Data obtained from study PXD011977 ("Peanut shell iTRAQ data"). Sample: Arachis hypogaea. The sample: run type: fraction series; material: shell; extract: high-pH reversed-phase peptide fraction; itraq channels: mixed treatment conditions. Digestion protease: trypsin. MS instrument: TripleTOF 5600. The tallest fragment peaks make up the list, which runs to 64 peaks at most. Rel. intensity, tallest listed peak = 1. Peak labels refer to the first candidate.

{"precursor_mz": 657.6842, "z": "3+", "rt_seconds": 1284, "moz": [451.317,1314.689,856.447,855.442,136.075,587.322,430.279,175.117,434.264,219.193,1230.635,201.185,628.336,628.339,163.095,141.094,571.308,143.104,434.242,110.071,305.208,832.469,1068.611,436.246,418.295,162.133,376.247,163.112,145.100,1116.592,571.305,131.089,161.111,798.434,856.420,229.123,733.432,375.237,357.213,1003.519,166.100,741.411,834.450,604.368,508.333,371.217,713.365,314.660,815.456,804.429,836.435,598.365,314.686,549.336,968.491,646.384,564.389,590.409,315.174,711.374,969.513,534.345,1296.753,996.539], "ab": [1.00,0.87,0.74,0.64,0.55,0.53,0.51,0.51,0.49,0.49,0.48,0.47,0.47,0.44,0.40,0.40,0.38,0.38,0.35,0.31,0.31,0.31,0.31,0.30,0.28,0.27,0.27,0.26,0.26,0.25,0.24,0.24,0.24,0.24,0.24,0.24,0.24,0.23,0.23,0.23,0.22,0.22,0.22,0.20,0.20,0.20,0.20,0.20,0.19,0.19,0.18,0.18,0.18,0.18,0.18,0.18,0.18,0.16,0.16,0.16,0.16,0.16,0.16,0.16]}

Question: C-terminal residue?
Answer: Arginine, symbol R.

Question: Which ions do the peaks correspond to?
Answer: 110.071 H immonium, 175.117 y1, 371.217 b4 2+, 375.237 y3, 571.308 b2, 587.322 y5, 628.336 b3, 741.411 b4, 855.442 y8, 856.447 b5, 1003.519 b6, 1116.592 b7, 1230.635 y11

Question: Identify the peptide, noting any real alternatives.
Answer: [iTRAQ8plex]-EHGIN[Deamidated]FIGPNPDSIR
P(correct): 98%